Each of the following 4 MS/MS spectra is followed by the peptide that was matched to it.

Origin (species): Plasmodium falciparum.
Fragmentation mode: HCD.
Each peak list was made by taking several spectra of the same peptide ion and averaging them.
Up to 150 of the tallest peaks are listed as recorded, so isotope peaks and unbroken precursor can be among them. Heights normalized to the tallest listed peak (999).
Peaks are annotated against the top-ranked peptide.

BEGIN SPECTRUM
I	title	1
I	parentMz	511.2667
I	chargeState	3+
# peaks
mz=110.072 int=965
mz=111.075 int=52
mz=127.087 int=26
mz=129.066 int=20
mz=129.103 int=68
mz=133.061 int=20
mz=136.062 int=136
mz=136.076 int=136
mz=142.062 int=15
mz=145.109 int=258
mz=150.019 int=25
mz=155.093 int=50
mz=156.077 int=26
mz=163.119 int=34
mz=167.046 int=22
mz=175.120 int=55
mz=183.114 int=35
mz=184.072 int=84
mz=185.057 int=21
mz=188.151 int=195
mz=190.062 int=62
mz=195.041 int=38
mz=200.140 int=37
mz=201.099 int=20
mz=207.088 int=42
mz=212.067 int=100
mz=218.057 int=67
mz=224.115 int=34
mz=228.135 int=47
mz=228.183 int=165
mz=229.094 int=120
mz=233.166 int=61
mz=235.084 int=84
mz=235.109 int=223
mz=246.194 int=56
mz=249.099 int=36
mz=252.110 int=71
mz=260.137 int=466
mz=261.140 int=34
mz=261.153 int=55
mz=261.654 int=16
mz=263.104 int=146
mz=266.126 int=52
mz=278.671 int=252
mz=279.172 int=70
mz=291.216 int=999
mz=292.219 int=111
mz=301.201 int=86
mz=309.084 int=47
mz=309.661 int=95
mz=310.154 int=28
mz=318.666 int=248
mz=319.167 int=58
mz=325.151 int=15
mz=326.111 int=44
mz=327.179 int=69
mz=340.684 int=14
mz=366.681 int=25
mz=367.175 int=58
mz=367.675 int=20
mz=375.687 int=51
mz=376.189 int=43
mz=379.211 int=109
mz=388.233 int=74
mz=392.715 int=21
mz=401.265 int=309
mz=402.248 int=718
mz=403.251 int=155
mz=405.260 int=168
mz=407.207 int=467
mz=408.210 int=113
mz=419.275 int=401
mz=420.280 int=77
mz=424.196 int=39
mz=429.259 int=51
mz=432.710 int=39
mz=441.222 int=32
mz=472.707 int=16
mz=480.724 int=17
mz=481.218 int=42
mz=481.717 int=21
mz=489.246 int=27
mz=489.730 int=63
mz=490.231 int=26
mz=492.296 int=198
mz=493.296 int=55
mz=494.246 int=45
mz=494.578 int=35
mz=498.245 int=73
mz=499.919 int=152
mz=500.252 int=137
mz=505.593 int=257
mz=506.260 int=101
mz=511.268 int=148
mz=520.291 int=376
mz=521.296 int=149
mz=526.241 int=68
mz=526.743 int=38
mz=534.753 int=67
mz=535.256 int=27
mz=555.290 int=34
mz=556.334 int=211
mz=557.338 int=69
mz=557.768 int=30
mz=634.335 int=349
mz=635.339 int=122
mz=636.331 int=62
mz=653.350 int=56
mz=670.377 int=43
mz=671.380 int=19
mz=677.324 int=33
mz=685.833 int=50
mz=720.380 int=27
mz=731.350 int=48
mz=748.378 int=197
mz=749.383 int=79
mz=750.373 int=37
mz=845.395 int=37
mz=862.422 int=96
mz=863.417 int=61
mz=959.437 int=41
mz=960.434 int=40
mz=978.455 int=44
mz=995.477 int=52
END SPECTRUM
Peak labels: 110.072 imm H; 111.075 imm H iso1; 145.109 intact tag; 200.140 LN-CO internal; 201.099 NN-CO internal; 224.115 NH-CO internal; 228.135 LN internal; 229.094 NN internal; 252.110 NH internal; 260.137 b1; 261.140 b1 iso1; 266.126 HQ internal; 278.671 y3(2+); 279.172 y3(2+) iso1; 291.216 y1; 292.219 y1 iso1; 327.179 y4-NH3(2+); 379.211 a2; 392.715 y5(2+); 401.265 y2-H2O; 402.248 y2-NH3; 403.251 y2-NH3 iso1; 407.207 b2; 408.210 b2 iso1; 419.275 y2; 420.280 y2 iso1; 441.222 y6-NH3(2+); 489.246 FLNN internal; 492.296 a3; 493.296 a3 iso1; 498.245 y7-NH3(2+); 505.593 precursor-NH3(3+); 511.268 precursor(3+); 520.291 b3; 521.296 b3 iso1; 556.334 y3; 557.338 y3 iso1; 634.335 b4; 635.339 b4 iso1; 636.331 b4 iso2; 653.350 y4-NH3; 670.377 y4; 671.380 y4 iso1; 720.380 a5; 731.350 b5-NH3; 748.378 b5; 749.383 b5 iso1; 845.395 b6-NH3; 862.422 b6; 863.417 b6 iso1; 959.437 b7-NH3; 960.434 b7-NH3 iso1; 995.477 y7-NH3
Best hit: (+144.10)-DFLNNNNHQK(+144.10) - 99%
Bond coverage: 9 of 9
Residues whose order the peaks leave open: none

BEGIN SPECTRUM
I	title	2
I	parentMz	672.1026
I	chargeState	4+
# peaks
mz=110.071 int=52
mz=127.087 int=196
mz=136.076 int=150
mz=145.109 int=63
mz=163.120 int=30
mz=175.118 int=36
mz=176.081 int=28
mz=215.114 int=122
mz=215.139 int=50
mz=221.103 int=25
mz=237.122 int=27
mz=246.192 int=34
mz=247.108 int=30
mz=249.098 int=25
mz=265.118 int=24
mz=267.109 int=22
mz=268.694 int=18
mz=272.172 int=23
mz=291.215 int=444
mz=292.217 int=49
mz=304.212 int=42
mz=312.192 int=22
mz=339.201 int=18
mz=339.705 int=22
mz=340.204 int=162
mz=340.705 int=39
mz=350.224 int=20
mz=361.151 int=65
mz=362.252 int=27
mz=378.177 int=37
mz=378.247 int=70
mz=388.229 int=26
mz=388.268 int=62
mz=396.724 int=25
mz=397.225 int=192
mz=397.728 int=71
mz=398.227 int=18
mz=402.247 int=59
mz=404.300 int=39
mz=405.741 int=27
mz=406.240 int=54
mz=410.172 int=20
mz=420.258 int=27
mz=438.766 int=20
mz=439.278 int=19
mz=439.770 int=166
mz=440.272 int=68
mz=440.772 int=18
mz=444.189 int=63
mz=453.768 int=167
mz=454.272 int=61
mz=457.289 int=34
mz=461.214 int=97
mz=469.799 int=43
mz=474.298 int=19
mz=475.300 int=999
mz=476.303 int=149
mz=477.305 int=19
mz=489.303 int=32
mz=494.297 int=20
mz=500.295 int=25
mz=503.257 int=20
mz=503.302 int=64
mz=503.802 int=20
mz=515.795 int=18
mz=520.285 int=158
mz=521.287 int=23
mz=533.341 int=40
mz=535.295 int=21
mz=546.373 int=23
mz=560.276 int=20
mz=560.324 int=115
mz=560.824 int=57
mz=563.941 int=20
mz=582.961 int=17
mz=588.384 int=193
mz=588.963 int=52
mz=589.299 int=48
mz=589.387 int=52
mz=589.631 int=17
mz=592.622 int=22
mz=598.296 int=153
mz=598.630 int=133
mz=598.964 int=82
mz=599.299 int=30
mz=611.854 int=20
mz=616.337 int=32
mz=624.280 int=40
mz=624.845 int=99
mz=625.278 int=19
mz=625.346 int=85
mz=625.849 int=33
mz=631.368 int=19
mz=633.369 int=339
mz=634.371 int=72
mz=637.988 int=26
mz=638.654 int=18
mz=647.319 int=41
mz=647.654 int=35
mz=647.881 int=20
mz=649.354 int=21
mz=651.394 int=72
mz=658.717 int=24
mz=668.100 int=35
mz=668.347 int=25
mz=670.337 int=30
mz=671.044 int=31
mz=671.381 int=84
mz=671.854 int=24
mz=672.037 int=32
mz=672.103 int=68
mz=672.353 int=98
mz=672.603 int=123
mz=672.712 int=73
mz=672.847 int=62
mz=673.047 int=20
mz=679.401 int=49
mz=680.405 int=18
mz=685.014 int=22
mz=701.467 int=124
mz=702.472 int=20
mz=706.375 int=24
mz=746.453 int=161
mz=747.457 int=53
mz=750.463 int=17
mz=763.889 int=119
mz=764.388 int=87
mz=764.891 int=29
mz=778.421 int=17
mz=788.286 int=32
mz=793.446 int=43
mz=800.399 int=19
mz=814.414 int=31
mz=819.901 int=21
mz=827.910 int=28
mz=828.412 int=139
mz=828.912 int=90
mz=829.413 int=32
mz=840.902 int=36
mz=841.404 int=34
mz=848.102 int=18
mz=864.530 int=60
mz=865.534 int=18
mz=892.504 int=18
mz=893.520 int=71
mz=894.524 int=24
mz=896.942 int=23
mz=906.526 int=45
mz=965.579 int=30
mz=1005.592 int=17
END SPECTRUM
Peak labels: 110.071 imm H; 136.076 imm Y; 145.109 intact tag; 249.098 EH-H2O internal; 267.109 EH internal; 291.215 y1; 292.217 y1 iso1; 340.204 b3(2+); 340.705 b3(2+) iso1; 388.229 y2-H2O; 397.225 b4(2+); 397.728 b4(2+) iso1; 398.227 b4(2+) iso2; 406.240 y2; 453.768 b5(2+); 454.272 b5(2+) iso1; 494.297 b6-H2O(2+); 503.257 y3-NH3; 503.302 b6(2+); 503.802 b6(2+) iso1; 515.795 y7(2+); 520.285 y3; 521.287 y3 iso1; 560.324 b7(2+); 560.824 b7(2+) iso1; 598.296 b12(3+); 598.630 b12(3+) iso1; 598.964 b12(3+) iso2; 599.299 b12(3+) iso3; 616.337 y4-NH3; 624.845 b8(2+); 625.346 b8(2+) iso1; 625.849 b8(2+) iso2; 633.369 y4; 634.371 y4 iso1; 647.319 b13(3+); 647.654 b13(3+) iso1; 672.103 precursor(4+); 672.353 precursor(4+) iso1; 672.603 precursor(4+) iso2; 672.847 precursor(4+) iso3; 679.401 b3; 680.405 b3 iso1; 685.014 b14(3+); 706.375 b9(2+); 746.453 y5; 747.457 y5 iso1; 763.889 b10(2+); 764.388 b10(2+) iso1; 764.891 b10(2+) iso2; 793.446 b4; 819.901 b11-NH3(2+); 828.412 b11(2+); 828.912 b11(2+) iso1; 829.413 b11(2+) iso2; 840.902 y12(2+); 841.404 y12(2+) iso1; 893.520 y6; 894.524 y6 iso1; 896.942 b12(2+); 906.526 b5; 1005.592 b6
Best hit: (+144.10)-FK(+144.10)DNLVNEYDEHFILNDK(+144.10) - 99%
Bond coverage: 15 of 17
Residues whose order the peaks leave open: F1-D3

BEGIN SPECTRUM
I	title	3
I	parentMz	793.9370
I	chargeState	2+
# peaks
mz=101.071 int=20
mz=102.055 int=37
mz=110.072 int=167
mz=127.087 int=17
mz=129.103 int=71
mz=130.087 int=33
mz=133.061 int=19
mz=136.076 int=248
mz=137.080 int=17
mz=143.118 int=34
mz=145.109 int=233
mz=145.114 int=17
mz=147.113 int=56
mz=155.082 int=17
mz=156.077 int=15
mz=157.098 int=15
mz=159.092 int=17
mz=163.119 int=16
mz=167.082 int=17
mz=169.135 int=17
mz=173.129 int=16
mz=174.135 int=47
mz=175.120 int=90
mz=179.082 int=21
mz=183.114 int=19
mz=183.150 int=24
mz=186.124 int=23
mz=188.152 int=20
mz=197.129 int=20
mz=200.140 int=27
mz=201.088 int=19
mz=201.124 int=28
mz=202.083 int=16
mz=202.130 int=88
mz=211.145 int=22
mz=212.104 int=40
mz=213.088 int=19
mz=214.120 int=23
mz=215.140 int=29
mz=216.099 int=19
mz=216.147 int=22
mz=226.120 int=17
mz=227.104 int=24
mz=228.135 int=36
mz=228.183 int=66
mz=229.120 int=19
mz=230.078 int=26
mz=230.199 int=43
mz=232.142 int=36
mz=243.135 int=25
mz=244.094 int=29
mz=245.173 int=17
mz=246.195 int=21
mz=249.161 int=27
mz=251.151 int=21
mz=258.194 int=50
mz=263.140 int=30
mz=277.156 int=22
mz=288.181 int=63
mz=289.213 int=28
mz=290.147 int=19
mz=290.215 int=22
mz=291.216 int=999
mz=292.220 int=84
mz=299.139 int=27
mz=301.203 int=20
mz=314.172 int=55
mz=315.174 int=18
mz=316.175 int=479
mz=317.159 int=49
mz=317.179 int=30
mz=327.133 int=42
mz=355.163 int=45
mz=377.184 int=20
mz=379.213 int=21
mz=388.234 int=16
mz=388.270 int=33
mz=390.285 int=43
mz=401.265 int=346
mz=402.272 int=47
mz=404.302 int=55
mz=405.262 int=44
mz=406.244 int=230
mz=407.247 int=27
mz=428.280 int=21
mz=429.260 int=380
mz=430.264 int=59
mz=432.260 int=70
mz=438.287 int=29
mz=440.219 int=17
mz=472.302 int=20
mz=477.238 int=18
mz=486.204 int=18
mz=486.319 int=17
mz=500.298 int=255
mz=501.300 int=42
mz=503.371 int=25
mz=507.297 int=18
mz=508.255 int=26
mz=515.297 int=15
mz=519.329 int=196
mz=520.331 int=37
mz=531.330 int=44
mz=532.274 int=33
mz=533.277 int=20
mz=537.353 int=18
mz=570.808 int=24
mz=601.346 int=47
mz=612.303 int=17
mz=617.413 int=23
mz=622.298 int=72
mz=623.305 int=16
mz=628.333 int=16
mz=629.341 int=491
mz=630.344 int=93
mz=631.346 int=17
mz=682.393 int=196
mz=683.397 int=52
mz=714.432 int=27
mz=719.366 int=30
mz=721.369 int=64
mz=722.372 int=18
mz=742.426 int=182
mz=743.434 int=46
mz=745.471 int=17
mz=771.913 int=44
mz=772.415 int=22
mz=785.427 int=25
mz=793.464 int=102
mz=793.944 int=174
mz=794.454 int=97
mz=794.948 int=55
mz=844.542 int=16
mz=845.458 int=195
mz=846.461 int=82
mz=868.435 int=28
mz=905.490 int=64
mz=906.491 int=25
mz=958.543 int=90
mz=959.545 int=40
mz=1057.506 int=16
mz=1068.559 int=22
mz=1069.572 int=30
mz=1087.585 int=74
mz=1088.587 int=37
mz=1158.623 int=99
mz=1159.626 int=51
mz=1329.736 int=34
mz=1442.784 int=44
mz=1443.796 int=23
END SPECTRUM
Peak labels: 102.055 imm E; 136.076 imm Y; 137.080 imm Y iso1; 145.109 intact tag; 174.135 a1; 200.140 NI-CO internal; 201.088 AE internal; 201.124 LD-CO internal; 202.130 b1; 215.140 EI-CO internal; 228.135 NI internal; 229.120 LD internal; 243.135 EI internal; 249.161 IY-CO internal; 277.156 IY internal; 288.181 a2; 291.216 y1; 292.220 y1 iso1; 299.139 YY-CO internal; 314.172 IAE internal; 315.174 IAE internal iso1; 316.175 b2; 317.179 b2 iso1; 327.133 YY internal; 388.234 y2-H2O; 401.265 a3; 402.272 a3 iso1; 406.244 y2; 407.247 y2 iso1; 429.260 b3; 430.264 b3 iso1; 440.219 IYY internal; 472.302 a4; 477.238 AEIY internal; 500.298 b4; 501.300 b4 iso1; 519.329 y3; 520.331 y3 iso1; 570.808 y8-H2O(2+); 601.346 a5; 629.341 b5; 630.344 b5 iso1; 631.346 b5 iso2; 682.393 y4; 683.397 y4 iso1; 714.432 a6; 742.426 b6; 743.434 b6 iso1; 785.427 precursor-NH3(2+); 793.944 precursor(2+); 794.454 precursor(2+) iso1; 794.948 precursor(2+) iso2; 845.458 y5; 846.461 y5 iso1; 905.490 b7; 906.491 b7 iso1; 958.543 y6; 959.545 y6 iso1; 1068.559 b8; 1069.572 y7-H2O; 1087.585 y7; 1088.587 y7 iso1; 1158.623 y8; 1159.626 y8 iso1
Best hit: (+144.10)-GNIAEIYYLDK(+144.10) - 99%
Bond coverage: 10 of 10
Residues whose order the peaks leave open: none

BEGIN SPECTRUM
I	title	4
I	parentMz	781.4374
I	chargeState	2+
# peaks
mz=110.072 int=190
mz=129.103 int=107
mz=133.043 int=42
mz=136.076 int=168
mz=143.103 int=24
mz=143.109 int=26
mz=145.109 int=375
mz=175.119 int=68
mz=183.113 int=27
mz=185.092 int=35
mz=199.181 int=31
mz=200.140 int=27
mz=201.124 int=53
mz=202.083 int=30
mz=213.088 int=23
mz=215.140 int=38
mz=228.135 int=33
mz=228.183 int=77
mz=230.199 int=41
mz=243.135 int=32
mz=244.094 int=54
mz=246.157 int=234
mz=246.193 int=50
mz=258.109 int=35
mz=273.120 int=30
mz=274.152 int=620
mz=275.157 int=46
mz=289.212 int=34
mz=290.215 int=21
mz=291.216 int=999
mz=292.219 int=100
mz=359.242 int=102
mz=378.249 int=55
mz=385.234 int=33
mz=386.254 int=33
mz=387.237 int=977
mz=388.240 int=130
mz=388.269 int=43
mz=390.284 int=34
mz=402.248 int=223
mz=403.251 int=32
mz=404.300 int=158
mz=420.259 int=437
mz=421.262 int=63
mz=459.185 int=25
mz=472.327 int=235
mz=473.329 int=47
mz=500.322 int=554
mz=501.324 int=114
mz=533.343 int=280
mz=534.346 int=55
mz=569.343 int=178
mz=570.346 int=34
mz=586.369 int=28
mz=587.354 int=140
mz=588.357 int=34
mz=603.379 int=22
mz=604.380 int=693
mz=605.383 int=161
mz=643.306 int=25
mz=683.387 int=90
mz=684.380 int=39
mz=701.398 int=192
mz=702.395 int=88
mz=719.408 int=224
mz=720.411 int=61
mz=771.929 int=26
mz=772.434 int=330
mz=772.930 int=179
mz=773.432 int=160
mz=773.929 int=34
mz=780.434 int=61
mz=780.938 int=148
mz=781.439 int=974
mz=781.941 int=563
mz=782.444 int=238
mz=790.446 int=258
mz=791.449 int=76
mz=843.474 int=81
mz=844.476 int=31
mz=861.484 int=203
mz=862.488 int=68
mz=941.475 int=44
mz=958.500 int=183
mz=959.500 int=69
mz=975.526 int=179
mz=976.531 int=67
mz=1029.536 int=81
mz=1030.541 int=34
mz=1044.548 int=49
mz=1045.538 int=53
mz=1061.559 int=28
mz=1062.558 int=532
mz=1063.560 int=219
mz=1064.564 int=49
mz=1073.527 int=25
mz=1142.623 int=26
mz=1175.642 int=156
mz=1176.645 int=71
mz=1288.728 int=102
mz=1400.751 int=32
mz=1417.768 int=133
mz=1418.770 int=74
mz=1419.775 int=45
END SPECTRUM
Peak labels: 145.109 intact tag; 183.113 IS-H2O internal; 201.124 IS internal; 202.083 SN internal; 215.140 LE-CO internal; 243.135 LE internal; 246.157 a1; 258.109 AAD internal; 273.120 SNA internal; 274.152 b1; 275.157 b1 iso1; 291.216 y1; 292.219 y1 iso1; 359.242 a2; 387.237 b2; 388.240 b2 iso1; 402.248 y2-H2O; 403.251 y2-H2O iso1; 420.259 y2; 421.262 y2 iso1; 472.327 a3; 473.329 a3 iso1; 500.322 b3; 501.324 b3 iso1; 533.343 y3; 534.346 y3 iso1; 569.343 b4-H2O; 570.346 b4-H2O iso1; 586.369 y4-H2O; 587.354 b4; 588.357 b4 iso1; 604.380 y4; 605.383 y4 iso1; 683.387 b5-H2O; 684.380 b5-H2O iso1; 701.398 b5; 702.395 b5 iso1; 719.408 y5; 720.411 y5 iso1; 772.434 b6; 773.432 b6 iso1; 781.439 precursor(2+); 781.941 precursor(2+) iso1; 782.444 precursor(2+) iso2; 790.446 y6; 791.449 y6 iso1; 843.474 b7; 844.476 b7 iso1; 861.484 y7; 862.488 y7 iso1; 941.475 b8-NH3; 958.500 b8; 959.500 b8 iso1; 975.526 y8; 976.531 y8 iso1; 1029.536 b9; 1030.541 b9 iso1; 1044.548 y9-H2O; 1045.538 y9-NH3; 1062.558 y9; 1063.560 y9 iso1; 1064.564 y9 iso2; 1142.623 b10; 1175.642 y10; 1176.645 y10 iso1; 1288.728 y11
Best hit: (+144.10)-ELISNAADALEK(+144.10) - 99%
Bond coverage: 11 of 11
Residues whose order the peaks leave open: none